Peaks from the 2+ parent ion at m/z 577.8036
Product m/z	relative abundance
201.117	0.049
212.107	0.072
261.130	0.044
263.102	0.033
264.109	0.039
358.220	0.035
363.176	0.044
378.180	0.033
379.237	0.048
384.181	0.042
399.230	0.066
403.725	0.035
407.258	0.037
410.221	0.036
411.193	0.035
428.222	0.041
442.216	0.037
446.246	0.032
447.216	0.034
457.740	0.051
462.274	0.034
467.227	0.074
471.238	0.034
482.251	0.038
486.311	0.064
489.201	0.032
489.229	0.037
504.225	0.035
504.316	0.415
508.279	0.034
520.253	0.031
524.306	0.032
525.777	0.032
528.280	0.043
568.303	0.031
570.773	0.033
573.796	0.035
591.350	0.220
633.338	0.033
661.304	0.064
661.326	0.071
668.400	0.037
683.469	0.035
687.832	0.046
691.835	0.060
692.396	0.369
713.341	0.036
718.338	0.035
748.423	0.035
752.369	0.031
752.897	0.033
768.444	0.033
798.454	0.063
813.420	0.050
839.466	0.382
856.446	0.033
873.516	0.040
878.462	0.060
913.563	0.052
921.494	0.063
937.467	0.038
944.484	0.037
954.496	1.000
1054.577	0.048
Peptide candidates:
#1 TVDFTSPLFK, probability 99%
Modified residues: none
Theoretical neutral mass: 1153.6019 Da
Mass error: -8.0 ppm
Matched intensity: 50%
Bond coverage: 5 of 9
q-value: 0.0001
Protein match: Mucin-4 (MUC4, Q99102)
Measured neutral mass: 1153.593 Da
Residues whose order the peaks leave open: T1-V2, P7-K10
What each peak is:
DF internal: 263.10
y4: 504.32
y5: 591.35
y6: 692.40
y7: 839.47
y8-NH3: 937.47
y8: 954.50

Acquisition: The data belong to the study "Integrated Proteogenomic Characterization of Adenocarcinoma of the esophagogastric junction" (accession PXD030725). The analysed material came from Homo sapiens. Enzyme: trypsin. These spectra were measured on autoflex.